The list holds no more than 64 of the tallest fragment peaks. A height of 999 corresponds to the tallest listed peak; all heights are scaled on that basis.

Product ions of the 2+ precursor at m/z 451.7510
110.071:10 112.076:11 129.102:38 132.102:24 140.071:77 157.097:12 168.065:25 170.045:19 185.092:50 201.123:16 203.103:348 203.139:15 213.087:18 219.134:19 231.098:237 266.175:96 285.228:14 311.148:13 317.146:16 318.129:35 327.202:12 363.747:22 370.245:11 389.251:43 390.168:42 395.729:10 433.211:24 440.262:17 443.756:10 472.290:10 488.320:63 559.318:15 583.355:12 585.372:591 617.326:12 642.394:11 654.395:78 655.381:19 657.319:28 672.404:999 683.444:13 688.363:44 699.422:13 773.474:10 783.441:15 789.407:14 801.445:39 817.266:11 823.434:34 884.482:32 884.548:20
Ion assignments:
mz,ion
132.10,y1
389.25,y3
488.32,y4
585.37,y5
672.40,y6
801.45,y7
231.10,b2
318.13,b3
654.40,y6-H2O
655.38,y6-NH3
783.44,y7-H2O
213.09,b2-H2O
203.10,a2
157.10,int. SP-CO
185.09,int. SP
440.26,int. SPVR
Interpretation: TESPVRTL
Estimated confidence: 99%
Formula: C38H67N11O14
Calculated monoisotopic mass: 901.4869 Da
Precursor error: +0.6 ppm
Backbone bonds with an ion: 6 of 7
Species: Homo sapiens
Precursor neutral mass: 901.487 Da

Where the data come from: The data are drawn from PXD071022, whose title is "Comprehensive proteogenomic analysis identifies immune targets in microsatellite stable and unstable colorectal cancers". Species of origin: Homo sapiens. Experimental condition: material: primary tumor tissue (large intestine); clinical group: colorectal adenocarcinoma; extract: HLA class I peptides (W6/32 immunoprecipitation). Keep in mind that nobody digested this sample with a protease before measuring it. Mass spectrometer: Orbitrap Ascend.